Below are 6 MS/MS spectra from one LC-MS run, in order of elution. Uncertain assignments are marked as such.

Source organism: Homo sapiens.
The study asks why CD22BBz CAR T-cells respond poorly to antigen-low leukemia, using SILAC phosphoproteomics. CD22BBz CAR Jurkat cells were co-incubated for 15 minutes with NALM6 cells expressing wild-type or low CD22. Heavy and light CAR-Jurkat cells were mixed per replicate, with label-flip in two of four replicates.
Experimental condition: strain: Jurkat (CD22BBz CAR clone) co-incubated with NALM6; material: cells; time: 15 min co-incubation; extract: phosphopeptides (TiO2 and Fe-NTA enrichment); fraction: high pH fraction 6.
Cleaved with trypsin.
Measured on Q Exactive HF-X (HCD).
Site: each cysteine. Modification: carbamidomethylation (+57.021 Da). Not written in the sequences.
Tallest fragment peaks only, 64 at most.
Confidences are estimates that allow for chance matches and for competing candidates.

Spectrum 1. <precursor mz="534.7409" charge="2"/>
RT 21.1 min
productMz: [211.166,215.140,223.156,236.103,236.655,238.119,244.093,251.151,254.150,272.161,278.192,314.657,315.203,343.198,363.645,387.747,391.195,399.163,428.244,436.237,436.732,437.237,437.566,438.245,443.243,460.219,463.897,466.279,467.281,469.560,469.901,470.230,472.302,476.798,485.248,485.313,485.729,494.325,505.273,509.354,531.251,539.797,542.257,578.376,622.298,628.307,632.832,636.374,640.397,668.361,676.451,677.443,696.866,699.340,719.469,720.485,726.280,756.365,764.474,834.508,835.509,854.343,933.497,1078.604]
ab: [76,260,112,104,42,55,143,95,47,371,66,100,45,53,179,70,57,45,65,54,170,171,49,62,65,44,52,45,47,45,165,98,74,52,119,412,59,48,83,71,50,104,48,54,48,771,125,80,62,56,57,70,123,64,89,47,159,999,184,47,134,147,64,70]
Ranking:
  TLGAPAS(ph)SER - high
  TLGAPASS(ph)ER - very low
The site of the modification is ambiguous.
Matched intensity: 45%; Cleavages seen: 4 of 9; Taxon: Homo sapiens; Stretches of unproven order: T1-L2, P5-S7, S8-R10
Fragment assignments (first sequence): 756.365 y8-H3PO4; 628.307 y6-H3PO4; 272.161 b3; 215.140 b2; 363.645 y6^2; 726.280 y6; 854.343 y8; 314.657 y6-H3PO4^2; 699.340 y7-H3PO4; 391.195 y3; 343.198 b4; 531.251 y5-H3PO4; 254.150 b3-H2O; 399.163 y7^2; 315.203 a4; 460.219 y4-H3PO4

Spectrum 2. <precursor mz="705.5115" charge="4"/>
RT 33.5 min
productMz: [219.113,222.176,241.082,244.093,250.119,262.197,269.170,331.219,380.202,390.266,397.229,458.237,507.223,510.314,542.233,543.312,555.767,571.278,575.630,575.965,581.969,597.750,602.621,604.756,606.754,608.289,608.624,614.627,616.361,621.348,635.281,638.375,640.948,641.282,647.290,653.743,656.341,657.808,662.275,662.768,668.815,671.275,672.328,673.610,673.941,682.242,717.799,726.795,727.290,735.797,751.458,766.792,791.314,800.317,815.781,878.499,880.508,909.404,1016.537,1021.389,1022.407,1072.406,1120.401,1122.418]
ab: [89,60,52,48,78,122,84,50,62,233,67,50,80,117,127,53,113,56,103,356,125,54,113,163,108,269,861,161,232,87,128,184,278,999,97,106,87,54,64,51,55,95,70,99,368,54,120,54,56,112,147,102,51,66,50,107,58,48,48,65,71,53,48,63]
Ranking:
  AFGESSTES(ph)DEEEEEGCGHTHCVR - low
  AFGESS(ph)TESDEEEEEGCGHTHCVR - very low
  AFGES(ph)STESDEEEEEGCGHTHCVR - very low
  AFGESST(ph)ESDEEEEEGCGHTHCVR - very low
The site of the modification is ambiguous.
Taxon: Homo sapiens
Fragment assignments (first sequence): 542.233 y9^2; 735.797 y12^2; 606.754 y10^2; 671.275 y11^2; 219.113 b2; 672.328 y5; 800.317 y13^2; 1021.389 y17-H3PO4^2; 662.275 b7-H2O; 1122.418 b11-H3PO4; 571.278 y4; 727.290 y12-NH3^2; 597.750 y10-H2O^2; 726.795 y12-H2O^2; 791.314 b8-H2O; 662.768 y11-NH3^2

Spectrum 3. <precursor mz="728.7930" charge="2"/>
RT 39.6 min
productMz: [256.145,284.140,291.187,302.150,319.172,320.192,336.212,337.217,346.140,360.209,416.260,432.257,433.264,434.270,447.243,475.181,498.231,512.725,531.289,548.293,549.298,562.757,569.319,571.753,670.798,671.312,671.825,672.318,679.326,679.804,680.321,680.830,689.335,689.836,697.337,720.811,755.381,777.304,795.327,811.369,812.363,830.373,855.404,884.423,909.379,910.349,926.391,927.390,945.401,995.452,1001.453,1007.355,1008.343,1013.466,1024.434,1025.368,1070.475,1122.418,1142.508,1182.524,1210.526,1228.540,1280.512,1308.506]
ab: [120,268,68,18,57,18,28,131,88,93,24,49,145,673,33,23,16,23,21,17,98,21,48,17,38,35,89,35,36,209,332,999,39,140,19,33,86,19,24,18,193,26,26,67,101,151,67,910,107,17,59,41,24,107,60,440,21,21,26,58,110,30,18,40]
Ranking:
  S(ph)FEEEGEHLGSR - high
Matched intensity: 12%; Cleavages seen: 7 of 11; Taxon: Homo sapiens; Stretches of unproven order: S1-F2, G6-E7, G10-R12
Fragment assignments: 679.804 precursor-H3PO4^2; 1013.466 y9; 346.140 b3-H3PO4; 755.381 y7; 884.423 y8; 319.172 y3; 432.257 y4; 569.319 y5; 1142.508 y10; 475.181 b4-H3PO4; 562.757 y10-H2O^2; 302.150 y3-NH3; 571.753 y10^2; 995.452 y9-H2O; 498.231 y9-H2O^2

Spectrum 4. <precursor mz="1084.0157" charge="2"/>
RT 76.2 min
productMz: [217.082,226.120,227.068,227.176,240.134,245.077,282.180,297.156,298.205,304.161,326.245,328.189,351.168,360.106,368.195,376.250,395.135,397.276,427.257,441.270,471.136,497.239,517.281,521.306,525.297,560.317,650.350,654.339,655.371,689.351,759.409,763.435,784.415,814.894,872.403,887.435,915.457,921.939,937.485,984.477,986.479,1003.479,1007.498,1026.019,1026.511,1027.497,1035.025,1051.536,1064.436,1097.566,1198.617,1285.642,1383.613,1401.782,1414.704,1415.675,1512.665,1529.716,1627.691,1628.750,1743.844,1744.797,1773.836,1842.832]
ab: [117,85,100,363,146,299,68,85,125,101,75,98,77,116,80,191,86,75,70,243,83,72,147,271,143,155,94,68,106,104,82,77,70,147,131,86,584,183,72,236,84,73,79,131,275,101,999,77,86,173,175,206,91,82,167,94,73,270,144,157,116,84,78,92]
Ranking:
  LLVDVDESTLS(ph)PEEQKER - very high
Matched intensity: 59%; Cleavages seen: 10 of 17; Taxon: Homo sapiens; Stretches of unproven order: S8-S11, P12-E13, Q15-K16, E17-R18
Fragment assignments: 1035.025 precursor-H3PO4^2; 915.457 y7; 227.176 b2; 245.077 internal DE; 1529.716 y13-H3PO4; 441.270 b4; 984.477 y8-H3PO4; 1285.642 y11-H3PO4; 921.939 y16-H3PO4^2; 1198.617 y10-H3PO4; 1097.566 y9-H3PO4; 1414.704 y12-H3PO4; 560.317 y4; 814.894 y14-H3PO4^2; 1627.691 y13; 872.403 y15-H3PO4^2; 217.082 internal ES; 655.371 b6; 689.351 y5; 304.161 y2; 227.068 internal DE-H2O; 328.189 internal LVD; 1383.613 y11; 1064.436 y8-H2O; 326.245 b3; 1512.665 y12; 427.257 internal LVDV; 784.415 b7

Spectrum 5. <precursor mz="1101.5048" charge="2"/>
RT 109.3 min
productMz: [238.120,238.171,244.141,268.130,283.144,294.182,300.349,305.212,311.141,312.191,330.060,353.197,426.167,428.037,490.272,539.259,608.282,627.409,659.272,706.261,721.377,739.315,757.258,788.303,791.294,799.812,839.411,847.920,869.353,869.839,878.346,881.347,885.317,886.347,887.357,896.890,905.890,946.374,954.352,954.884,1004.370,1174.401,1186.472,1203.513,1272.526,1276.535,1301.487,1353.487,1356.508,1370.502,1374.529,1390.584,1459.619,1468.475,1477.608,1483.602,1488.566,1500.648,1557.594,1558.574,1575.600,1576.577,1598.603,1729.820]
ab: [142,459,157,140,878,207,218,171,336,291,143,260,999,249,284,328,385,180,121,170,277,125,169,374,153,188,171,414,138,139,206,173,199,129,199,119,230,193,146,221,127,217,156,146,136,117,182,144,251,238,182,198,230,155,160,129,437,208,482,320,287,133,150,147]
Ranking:
  RSSSS(ph)GDQSSDSLNSPTLLAL - very low
  RSSS(ph)SGDQSSDSLNSPTLLAL - very low
  RSS(ph)SSGDQSSDSLNSPTLLAL - very low
  RS(ph)SSSGDQSSDSLNSPTLLAL - very low
The site of the modification is ambiguous.
Taxon: Homo sapiens
Fragment assignments (first sequence): 1557.594 b15-H2O; 1488.566 b14; 788.303 b15^2; 1558.574 b15-NH3; 312.191 internal PTL; 1575.600 b15; 1356.508 b13-H2O; 1174.401 b11; 294.182 internal PTL-H2O; 878.346 b17-H2O^2; 887.357 b17^2; 885.317 b8; 1390.584 b14-H3PO4; 1374.529 b13; 627.409 y6; 757.258 b7; 1477.608 b15-H3PO4; 244.141 b2; 739.315 b15-H3PO4^2; 659.272 b7-H3PO4; 1276.535 b13-H3PO4

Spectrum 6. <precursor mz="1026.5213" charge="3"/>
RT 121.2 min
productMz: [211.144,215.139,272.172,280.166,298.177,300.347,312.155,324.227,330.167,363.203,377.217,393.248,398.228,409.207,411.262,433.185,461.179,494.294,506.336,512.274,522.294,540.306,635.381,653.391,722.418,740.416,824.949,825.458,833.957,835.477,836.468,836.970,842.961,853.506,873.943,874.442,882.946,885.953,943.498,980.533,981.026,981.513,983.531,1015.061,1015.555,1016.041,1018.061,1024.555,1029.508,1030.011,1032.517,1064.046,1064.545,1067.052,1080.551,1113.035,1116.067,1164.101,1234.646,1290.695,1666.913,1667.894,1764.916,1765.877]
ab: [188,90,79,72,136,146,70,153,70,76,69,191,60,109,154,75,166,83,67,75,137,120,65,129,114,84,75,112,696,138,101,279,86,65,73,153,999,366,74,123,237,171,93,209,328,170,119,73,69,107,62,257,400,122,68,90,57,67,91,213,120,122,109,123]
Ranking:
  ELSPLISLPS(ph)PVPPLS(ph)PIHSNQQTLPR - high
Matched intensity: 55%; Cleavages seen: 10 of 26; Taxon: Homo sapiens; Stretches of unproven order: E1-S3, P4-L5, P9-V12, P13-S16, P17-I18, S20-L25, P26-R27
Fragment assignments: 882.946 y15^2; 833.957 y15-H3PO4^2; 1064.545 y19-H3PO4^2+i; 1064.046 y19-H3PO4^2; 1290.695 y11; 211.144 internal PL; 461.179 internal PS(ph)PV; 411.262 internal LSPL; 874.442 y15-NH3^2; 324.227 internal PLI; 522.294 b5-H2O; 298.177 internal LSP; 653.391 b6; 540.306 b5; 1666.913 y15-H3PO4; 722.418 b7-H2O; 409.207 b4-H2O; 1113.035 y19^2; 215.139 a2; 740.416 b7; 272.172 y2; 363.203 y6-NH3^2; 943.498 y8; 873.943 y15-H2O^2; 280.166 internal LSP-H2O; 312.155 b3-H2O; 330.167 b3; 1080.551 y9; 1164.101 y21-H3PO4^2; 853.506 b8; 635.381 b6-H2O